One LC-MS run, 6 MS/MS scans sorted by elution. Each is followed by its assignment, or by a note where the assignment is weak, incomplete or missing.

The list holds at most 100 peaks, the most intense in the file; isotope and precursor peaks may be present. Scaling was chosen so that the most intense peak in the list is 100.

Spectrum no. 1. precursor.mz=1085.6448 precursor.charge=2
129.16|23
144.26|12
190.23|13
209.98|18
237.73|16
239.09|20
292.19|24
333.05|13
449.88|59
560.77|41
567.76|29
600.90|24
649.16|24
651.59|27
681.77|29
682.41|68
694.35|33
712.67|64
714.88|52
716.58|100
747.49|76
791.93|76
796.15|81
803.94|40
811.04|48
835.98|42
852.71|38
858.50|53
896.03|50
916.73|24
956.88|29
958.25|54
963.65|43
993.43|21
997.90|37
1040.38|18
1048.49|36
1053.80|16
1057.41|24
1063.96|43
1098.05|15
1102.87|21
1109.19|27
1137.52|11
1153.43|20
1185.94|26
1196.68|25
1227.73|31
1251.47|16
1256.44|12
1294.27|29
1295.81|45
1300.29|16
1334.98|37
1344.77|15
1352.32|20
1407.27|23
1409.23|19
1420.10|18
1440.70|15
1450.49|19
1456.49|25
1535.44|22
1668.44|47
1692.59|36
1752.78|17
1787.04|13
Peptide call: unidentified

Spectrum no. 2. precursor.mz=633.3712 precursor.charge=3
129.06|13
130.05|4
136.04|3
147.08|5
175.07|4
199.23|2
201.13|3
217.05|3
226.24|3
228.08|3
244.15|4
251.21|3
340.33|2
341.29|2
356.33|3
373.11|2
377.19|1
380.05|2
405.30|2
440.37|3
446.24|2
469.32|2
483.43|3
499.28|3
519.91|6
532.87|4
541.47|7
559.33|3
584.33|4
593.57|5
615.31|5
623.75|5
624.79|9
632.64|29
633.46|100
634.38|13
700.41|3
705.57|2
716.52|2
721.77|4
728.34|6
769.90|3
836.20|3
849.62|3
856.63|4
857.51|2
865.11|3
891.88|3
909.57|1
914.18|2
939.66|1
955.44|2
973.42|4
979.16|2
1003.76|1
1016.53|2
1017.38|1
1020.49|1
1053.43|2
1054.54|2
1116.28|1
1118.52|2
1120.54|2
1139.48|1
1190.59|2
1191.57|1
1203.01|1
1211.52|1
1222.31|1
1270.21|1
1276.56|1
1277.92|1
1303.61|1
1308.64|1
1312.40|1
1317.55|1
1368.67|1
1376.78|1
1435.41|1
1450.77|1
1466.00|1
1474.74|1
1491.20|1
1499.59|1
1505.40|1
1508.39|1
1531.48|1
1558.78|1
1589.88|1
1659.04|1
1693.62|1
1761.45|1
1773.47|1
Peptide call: unidentified

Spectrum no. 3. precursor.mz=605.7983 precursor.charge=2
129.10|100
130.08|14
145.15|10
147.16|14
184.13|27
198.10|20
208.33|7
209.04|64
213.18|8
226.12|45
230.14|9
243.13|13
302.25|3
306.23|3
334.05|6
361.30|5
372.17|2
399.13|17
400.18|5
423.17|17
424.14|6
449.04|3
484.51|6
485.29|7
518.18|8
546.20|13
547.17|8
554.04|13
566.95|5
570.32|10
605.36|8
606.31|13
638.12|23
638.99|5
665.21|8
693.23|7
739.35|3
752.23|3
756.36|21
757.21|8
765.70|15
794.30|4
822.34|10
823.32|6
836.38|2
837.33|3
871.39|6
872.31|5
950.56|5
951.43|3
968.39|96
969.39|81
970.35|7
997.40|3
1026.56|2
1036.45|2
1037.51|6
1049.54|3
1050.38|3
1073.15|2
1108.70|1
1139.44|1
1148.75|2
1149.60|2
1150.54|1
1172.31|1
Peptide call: NKPDWFFEK
Conf.: 0.95
Calculated mass: 1209.5819 Da
Peak annotations: y1 at 147.16, y3 at 423.17, y4 at 570.32, y5 at 756.36, y6 at 871.39, y7 at 968.39, b2 at 243.13, y1-H2O at 129.10, y5-NH3 at 739.35, y7-H2O at 950.56, b2-NH3 at 226.12, a8 at 1036.45, y3 13C at 424.14, y5 13C at 757.21

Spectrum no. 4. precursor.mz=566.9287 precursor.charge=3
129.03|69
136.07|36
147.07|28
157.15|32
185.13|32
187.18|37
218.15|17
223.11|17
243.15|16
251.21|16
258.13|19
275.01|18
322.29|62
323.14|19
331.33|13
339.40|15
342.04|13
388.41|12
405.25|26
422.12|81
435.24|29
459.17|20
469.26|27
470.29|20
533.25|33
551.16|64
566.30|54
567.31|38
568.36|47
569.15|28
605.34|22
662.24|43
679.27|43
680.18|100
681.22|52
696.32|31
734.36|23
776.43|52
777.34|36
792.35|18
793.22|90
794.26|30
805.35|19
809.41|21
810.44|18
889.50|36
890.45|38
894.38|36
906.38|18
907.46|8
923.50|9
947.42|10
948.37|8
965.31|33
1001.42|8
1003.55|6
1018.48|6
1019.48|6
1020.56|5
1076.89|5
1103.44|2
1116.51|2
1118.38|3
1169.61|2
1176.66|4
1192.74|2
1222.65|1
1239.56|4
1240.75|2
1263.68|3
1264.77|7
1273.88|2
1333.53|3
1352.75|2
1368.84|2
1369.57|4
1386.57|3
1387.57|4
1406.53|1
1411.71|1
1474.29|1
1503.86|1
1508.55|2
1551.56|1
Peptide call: NLCQGEDEHADVLQK
Conf.: 0.45
Runners-up: something unlisted (prob. 0.55)
Peak annotations: y1 at 147.07, y2 at 275.01, y3 at 388.41, y14++ at 793.22, b3 at 331.33, b4 at 459.17, b8 at 889.50, y1-H2O at 129.03, y2-NH3 at 258.13, y4-H2O at 469.26

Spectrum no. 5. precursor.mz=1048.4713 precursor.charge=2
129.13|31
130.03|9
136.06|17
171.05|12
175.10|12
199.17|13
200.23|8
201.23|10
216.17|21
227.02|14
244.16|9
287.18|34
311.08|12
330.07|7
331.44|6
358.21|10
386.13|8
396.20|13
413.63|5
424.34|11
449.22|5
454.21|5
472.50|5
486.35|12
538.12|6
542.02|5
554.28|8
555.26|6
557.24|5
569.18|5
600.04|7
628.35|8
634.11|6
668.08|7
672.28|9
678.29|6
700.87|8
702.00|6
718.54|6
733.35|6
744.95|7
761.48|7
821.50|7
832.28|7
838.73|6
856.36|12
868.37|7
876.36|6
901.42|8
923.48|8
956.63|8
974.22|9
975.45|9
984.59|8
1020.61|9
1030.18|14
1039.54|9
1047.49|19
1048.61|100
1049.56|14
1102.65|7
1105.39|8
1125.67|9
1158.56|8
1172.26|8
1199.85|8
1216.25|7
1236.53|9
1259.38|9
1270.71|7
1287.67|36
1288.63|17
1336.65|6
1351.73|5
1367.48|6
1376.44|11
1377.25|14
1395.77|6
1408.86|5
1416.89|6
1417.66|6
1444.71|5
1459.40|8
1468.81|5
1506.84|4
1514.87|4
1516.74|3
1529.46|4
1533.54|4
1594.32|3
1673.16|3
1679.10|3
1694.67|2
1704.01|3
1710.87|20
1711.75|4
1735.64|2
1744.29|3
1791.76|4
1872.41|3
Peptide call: unknown

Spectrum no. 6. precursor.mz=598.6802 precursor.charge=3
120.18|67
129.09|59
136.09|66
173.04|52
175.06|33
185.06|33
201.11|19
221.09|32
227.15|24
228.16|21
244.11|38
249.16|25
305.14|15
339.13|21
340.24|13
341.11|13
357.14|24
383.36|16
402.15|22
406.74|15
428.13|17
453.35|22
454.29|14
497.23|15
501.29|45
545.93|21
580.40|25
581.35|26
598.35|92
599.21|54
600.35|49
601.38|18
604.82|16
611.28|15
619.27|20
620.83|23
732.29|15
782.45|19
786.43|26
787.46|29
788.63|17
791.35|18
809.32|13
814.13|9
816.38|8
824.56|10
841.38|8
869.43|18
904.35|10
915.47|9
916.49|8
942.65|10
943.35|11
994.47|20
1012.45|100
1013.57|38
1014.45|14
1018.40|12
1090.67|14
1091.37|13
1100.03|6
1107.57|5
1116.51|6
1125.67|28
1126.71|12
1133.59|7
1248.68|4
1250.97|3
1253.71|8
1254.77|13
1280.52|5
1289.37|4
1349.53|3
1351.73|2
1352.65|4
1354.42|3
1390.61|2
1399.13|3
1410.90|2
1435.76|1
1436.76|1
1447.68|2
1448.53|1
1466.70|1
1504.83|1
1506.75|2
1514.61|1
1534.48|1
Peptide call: LANELKIPEWVVNLR
Conf.: 0.99
Calculated mass: 1793.0200 Da
Peak annotations: y1 at 175.06, y3 at 402.15, y4 at 501.29, y6 at 786.43, y7 at 915.47, y8 at 1012.45, y9 at 1125.67, y10 at 1253.71, y14++ at 841.38, b2 at 185.06, b4 at 428.13, b7 at 782.45, b13 at 1506.75, y8-H2O at 994.47, y9-H2O at 1107.57, y8 13C at 1013.57, y9 13C at 1126.71

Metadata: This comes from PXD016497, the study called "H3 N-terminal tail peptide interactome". The sample derives from Xenopus laevis. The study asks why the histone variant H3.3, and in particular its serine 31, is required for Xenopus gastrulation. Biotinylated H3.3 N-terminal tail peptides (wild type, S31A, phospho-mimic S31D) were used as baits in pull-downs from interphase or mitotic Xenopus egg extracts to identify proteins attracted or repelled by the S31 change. Sample conditions: material: egg extract; extract: biotinylated H3.3 N-terminal tail peptide pull-down, streptavidin beads. Proteolysis was carried out with trypsin. The fragmentation method was HCD, and the measurements were made on Orbitrap Fusion. Fragment masses are of low resolution, good to about 0.5 m/z.